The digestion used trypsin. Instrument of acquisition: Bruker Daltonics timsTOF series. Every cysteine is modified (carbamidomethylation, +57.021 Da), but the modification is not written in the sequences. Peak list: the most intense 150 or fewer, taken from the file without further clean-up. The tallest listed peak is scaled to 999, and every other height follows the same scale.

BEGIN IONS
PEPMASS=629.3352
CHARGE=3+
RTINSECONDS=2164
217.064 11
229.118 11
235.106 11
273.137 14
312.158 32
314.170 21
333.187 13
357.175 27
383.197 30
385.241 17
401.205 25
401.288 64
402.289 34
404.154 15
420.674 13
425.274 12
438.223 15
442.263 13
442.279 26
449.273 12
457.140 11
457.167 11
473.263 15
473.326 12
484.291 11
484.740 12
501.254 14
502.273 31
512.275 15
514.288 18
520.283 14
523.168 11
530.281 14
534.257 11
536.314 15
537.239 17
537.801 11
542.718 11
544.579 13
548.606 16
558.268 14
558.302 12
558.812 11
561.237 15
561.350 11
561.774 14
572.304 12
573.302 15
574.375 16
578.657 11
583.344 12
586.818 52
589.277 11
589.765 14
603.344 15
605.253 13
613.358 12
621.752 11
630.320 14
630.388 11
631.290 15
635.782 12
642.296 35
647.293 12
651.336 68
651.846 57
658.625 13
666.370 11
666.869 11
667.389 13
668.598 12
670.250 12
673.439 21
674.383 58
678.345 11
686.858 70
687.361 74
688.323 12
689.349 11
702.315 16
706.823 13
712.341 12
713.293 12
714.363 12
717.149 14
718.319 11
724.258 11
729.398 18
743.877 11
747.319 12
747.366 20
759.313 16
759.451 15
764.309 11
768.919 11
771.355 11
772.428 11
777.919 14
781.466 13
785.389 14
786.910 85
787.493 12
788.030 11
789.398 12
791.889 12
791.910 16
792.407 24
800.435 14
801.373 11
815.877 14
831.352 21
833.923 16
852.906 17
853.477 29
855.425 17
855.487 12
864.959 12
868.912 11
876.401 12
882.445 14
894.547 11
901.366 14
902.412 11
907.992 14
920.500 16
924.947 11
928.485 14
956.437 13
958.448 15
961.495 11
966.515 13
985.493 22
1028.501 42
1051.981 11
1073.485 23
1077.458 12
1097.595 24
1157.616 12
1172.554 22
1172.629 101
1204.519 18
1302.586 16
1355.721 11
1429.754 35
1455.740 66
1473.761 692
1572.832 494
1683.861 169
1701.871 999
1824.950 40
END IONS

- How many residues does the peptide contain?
  It has 18 residues.

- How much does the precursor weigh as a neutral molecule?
  It is 1884.984 Da, since (m/z − 1.00728) × 3 gives that value.

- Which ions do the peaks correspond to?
  229.118 internal EV, 314.170 b3, 357.175 internal EGIG, 401.205 internal EVTA, 401.288 y3, 402.289 y3 isotope, 473.263 y8^2+, 514.288 b5, 558.302 y10^2+, 586.818 y11^2+, 603.344 y5, 651.336 y12^2+, 674.383 y6, 678.345 y13-NH3^2+, 686.858 y13^2+, 687.361 y13^2+ isotope, 714.363 b7, 777.919 y15-H2O^2+, 786.910 y15^2+, 789.398 y7, 907.992 y17^2+, 928.485 y8-NH3, 985.493 y9-NH3, 1097.595 b11, 1172.629 y11, 1455.740 y14-H2O, 1473.761 y14, 1572.832 y15, 1683.861 y16-H2O, 1701.871 y16

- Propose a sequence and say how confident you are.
  AIEVTAEGIGRDASDLLR (very strong, 99%)

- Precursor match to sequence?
  Against the calculated m/z of 629.3374, the error is -3.6 ppm.

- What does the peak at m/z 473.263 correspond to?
  m/z 473.263 is labelled y8^2+, which refers to the last 8 residues (RDASDLLR), charge 2+.

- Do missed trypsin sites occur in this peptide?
  The chain stayed uncut after R11, which makes 1.